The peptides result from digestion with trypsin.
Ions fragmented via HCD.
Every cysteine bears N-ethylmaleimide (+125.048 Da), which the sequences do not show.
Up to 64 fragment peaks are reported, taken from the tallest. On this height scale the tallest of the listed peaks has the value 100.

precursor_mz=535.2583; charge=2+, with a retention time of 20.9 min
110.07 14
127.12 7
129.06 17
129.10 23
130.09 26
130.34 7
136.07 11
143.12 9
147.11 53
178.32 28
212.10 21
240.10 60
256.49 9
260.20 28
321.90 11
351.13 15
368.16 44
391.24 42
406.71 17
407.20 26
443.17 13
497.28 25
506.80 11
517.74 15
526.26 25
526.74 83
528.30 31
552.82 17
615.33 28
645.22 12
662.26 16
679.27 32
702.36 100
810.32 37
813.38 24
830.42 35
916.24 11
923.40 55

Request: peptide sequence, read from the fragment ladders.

Precursor (2+) at m/z 535.2583: neutral mass 1068.502 Da.

Stepping through the y ions from the C-terminus, beginning from water plus a proton (19.018):
y1 147.11: +128.09 = K
y2 260.20: +113.09 = L/I
y3 391.24: +131.04 = M
y4 528.30: +137.06 = H
y5 615.33: +87.03 = S
y6 702.36: +87.03 = S
y7 830.42: +128.06 = Q
What remains between the final y ion and the whole peptide (MH+)? 239.09 = an open gap

With a proton (1.007) as the starting point, the b ladder from the N-terminus reads:
b 240.10: +239.09 = an open gap
b 368.16: +128.06 = Q
b 679.27: +311.11 = an open gap
b 810.32: +131.05 = M
b 923.40: +113.08 = L/I
Gap between the last b ion and the whole peptide (MH+, less water): 128.10 = K

Result: [239.09]QSSHMLK, incomplete where a mass is shown. L is written for L/I.

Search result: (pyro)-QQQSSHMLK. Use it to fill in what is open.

239.09 = (pyro)-QQ (calculated 239.091)
Calculated mass 1068.502 Da; observed 1068.502 Da.

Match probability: 99%
Ions assigned: imm. H at 110.07 | y1-H2O at 129.10 | y1-NH3 at 130.09 | y1 at 147.11 | a2 at 212.10 | b2 at 240.10 | y2 at 260.20 | b3-NH3 at 351.13 | b3 at 368.16 | y3 at 391.24 | y7-H2O^2 at 406.71 | y7-NH3^2 at 407.20 | SSHM internal at 443.17 | p-NH3^2 at 526.74 | y4 at 528.30 | y5 at 615.33 | b6 at 679.27 | y6 at 702.36 | b7 at 810.32 | y7-NH3 at 813.38 | y7 at 830.42 | b8 at 923.40